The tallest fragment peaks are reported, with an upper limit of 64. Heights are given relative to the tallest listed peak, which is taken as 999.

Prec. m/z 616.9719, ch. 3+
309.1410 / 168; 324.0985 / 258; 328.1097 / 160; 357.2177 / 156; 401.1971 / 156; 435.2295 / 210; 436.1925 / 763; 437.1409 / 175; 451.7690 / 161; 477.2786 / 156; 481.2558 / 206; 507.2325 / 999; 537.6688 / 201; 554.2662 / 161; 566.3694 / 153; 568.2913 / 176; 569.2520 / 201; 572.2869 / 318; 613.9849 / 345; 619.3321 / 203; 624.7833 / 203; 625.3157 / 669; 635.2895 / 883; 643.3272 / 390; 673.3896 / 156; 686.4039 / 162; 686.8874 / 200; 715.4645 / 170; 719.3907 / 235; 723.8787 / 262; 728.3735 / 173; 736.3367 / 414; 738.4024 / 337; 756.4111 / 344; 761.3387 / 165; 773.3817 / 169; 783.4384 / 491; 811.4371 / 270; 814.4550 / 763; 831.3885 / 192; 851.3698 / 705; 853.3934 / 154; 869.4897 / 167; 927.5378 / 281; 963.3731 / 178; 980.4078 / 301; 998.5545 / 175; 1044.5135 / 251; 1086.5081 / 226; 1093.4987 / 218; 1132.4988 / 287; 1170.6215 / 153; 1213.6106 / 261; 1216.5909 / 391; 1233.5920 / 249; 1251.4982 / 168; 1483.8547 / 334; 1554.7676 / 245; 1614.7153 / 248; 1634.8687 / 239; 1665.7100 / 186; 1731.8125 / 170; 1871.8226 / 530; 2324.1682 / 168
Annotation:
* 507.2325 = y4
* 635.2895 = y5
* 436.1925 = y3
* 851.3698 = y7
* 625.3157 = b6-H2O
* 736.3367 = y6
* 643.3272 = b6
* 756.4111 = b7
* 738.4024 = b7-H2O
* 980.4078 = y8
* 1093.4987 = y9
* 831.3885 = y14-NH3++
* 963.3731 = y8-NH3
* 1731.8125 = y15-H2O
* 309.1410 = y5-H2O++
* 869.4897 = b8
Proposed peptide: VAELETLLEDTQATC(+57.02)R
Certainty: 0.99
Share of listed intensity explained: 38%
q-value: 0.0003
Residues whose order the peaks leave open: V1-T6, T14-R16

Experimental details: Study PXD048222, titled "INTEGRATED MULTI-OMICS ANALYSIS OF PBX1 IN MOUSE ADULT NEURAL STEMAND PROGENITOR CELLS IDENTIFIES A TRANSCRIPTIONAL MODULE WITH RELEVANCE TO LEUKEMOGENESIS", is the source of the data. This sample is of Mus musculus origin. Protein cleavage by trypsin. The mass spectrometer used for acquisition was timsTOF Pro 2. The peak lists were processed by MaxQuant, which moves fragments of known charge to their 1+ m/z.